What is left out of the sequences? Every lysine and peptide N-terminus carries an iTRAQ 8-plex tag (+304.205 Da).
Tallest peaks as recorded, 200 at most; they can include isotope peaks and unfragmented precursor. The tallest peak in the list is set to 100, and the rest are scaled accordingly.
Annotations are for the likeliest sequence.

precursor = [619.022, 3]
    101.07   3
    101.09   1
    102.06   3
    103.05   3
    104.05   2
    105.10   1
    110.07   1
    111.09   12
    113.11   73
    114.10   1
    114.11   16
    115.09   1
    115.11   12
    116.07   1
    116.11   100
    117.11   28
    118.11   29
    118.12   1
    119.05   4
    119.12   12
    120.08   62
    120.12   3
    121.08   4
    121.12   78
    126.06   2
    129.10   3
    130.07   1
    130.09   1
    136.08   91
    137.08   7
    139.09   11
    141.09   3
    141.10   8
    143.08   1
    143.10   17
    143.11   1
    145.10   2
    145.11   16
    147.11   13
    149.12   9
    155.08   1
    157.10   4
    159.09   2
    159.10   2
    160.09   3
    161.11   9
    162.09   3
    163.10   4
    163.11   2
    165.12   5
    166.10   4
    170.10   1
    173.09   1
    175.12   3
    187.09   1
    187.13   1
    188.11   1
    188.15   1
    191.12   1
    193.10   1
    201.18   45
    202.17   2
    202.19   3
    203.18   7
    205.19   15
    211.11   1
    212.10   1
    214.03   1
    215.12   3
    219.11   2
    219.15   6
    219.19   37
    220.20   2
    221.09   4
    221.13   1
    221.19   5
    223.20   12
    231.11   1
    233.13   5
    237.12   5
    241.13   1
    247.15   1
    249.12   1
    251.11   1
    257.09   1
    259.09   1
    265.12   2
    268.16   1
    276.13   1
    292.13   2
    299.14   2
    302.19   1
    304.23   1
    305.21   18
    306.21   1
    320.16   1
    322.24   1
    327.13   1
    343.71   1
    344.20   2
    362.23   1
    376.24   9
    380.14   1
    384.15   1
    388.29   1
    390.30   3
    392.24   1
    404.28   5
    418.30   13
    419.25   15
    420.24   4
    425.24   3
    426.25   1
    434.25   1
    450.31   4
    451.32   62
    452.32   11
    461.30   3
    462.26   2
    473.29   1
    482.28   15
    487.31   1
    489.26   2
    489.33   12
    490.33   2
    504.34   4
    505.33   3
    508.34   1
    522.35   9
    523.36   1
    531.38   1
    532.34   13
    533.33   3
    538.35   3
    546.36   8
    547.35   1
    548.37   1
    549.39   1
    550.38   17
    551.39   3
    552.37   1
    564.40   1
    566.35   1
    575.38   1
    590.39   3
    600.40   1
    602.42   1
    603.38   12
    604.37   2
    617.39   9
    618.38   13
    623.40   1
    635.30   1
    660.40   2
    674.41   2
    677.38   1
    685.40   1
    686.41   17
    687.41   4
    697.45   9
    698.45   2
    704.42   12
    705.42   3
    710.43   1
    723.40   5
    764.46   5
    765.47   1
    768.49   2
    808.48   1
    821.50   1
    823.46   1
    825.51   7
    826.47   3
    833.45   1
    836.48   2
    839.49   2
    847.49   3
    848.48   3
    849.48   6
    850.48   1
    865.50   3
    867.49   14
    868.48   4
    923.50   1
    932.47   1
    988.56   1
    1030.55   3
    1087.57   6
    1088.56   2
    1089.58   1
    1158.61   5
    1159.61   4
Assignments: 451.32: y1+ +K | 550.38: y2+ +V | 697.45: y3+ +F | 768.49: y4+ +A | 825.51: y5+ +G | 988.56: y6+ +Y | 419.25: b1+ +N | 532.34: b2+ +I | 603.38: b3+ +A | 704.42: b4+ +T | 867.49: b5+ +Y | 1030.55: b6+ +Y | 1087.57: b7+ +G | 1158.61: b8+ +A | 808.48: y5-NH3+ | 686.41: b4-H2O+ | 849.48: b5-H2O+ | 504.34: a2+ | 575.38: a3+ | 839.49: a5+ | 276.13: int GAF | 292.13: int YGA | 384.15: int YYG | 136.08: imm. Y | 305.21: cleaved tag | 113.11: reporter | 114.10: reporter | 114.11: reporter | 115.11: reporter | 116.11: reporter | 117.11: reporter | 118.11: reporter | 118.12: reporter | 119.12: reporter | 120.12: reporter | 121.12: reporter | 137.08: imm. Y isotope | 306.21: cleaved tag isotope | 452.32: y1+ isotope | 551.39: y2+ isotope | 687.41: b4-H2O+ isotope | 698.45: y3+ isotope | 705.42: b4+ isotope | 850.48: b5-H2O+ isotope | 868.48: b5+ isotope | 1159.61: b8+ isotope
Leading candidate: NIATYYGAFVK
Probability: 99%
PTMs: only the fixed ones
Theoretical neutral mass: 1854.0501 Da
Intensity explained: 54%
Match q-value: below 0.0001

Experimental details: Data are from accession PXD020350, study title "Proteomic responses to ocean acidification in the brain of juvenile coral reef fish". The biological source of the sample is Acanthochromis polyacanthus. Sample conditions: material: whole brain; time: juvenile, 5 weeks old; extract: protein, tryptic peptides, SCX fractionated; mixed channels: control and elevated CO2 (short-term, long-term, inter-generational) for sensitive and tolerant parental phenotypes. Protein cleavage by trypsin. Instrument: Q Exactive HF.